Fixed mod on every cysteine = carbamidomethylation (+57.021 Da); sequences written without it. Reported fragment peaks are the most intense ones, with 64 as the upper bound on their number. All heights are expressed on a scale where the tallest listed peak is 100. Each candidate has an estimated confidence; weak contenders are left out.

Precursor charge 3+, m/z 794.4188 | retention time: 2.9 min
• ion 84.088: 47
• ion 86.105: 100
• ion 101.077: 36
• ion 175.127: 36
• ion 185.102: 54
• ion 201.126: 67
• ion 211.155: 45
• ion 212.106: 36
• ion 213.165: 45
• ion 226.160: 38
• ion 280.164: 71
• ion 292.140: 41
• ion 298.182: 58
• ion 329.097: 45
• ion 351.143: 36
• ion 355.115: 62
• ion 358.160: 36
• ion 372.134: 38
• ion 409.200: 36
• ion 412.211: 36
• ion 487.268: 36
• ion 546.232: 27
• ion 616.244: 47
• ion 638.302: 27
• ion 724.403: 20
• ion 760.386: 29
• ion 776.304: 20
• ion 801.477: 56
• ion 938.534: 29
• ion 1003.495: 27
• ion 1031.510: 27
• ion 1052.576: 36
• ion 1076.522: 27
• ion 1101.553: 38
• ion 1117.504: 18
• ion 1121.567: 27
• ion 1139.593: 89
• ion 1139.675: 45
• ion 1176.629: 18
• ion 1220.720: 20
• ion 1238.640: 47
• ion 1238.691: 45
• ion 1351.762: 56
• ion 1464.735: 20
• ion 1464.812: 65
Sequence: QTCMPLSVLLVSGGHSLILEAR
How sure: strong
Mods: only the fixed ones
Chemical formula: C103H177N29O31S2
Precursor error: -11.0 ppm
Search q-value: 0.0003
Protein: tRNA N6-adenosine threonylcarbamoyltransferase (tsaD, P55996)
Location: 125-146
Identified fragments:
801.48,y7
938.53,y8
1052.58,y10
1139.59,y11
1238.69,y12
1351.76,y13
1464.81,y14
358.16,y3-NH3
724.40,y14-NH3^2+
212.11,b2-H2O
372.13,b3-H2O

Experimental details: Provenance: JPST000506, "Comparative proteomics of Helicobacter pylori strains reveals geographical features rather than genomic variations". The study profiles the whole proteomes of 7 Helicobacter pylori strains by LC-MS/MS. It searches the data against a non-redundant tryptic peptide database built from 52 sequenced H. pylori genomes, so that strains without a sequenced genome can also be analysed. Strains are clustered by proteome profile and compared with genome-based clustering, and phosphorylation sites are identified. The sample: organism: Helicobacter pylori. Digested with trypsin.